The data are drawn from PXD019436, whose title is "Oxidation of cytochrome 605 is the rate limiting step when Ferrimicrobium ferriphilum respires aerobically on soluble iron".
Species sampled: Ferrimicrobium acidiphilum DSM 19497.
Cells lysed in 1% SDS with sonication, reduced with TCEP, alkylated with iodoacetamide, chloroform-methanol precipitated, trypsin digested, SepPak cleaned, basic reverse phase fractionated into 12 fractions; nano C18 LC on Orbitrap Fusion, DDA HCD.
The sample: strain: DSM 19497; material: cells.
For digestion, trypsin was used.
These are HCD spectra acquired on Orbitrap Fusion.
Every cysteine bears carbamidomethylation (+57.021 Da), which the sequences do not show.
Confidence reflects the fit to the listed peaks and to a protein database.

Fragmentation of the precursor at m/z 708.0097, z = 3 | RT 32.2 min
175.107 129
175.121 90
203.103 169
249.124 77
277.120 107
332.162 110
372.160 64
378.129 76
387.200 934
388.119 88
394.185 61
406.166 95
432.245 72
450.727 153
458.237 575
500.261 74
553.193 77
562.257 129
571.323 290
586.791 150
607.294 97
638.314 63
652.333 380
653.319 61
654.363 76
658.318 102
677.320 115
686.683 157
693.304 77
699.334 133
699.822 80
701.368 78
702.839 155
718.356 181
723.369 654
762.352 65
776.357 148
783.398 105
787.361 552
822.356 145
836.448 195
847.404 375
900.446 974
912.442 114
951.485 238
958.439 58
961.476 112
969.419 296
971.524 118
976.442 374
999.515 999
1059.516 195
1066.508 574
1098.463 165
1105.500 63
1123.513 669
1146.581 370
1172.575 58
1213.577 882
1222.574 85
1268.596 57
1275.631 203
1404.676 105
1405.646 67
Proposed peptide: VRESGEELVFEEM(+15.99)LAPDR
Assignment confidence: very high, 99%
Modified residues: oxidation on M13
Molecular formula: C90H144N24O33S
Calculated mass: 2121.0048 Da
Mass error: +1.1 ppm
Share of listed intensity explained: 63%
Bond coverage: 11 of 17
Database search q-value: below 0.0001
Protein: RNA-binding protein KhpB (khpB, A0A0D8FT43)
Protein positions: 229-246
Order not fixed by the main ion series: V1-E6, P16-D17
What each peak is:
mz,ion
175.121,y1
249.124,int(FE-CO)
277.120,int(FE)
332.162,int(M(+15.99)LA)
387.200,y3
394.185,b7^2
406.166,int(FEE)
450.727,b8^2
458.237,y4
500.261,b9^2
562.257,y9^2
571.323,y5
638.314,b11^2
654.363,y6-CH4SO
658.318,b6
686.683,precursor-CH4SO^3
702.839,b12^2
718.356,y6
776.357,b13^2
783.398,y7-CH4SO
787.361,b7
847.404,y7
900.446,b8
912.442,y8-CH4SO
958.439,y8-H2O
971.524,a9
976.442,y8
999.515,b9
1059.516,y9-CH4SO
1105.500,y9-H2O
1123.513,y9
1146.581,b10
1222.574,y10
1275.631,b11
1404.676,b12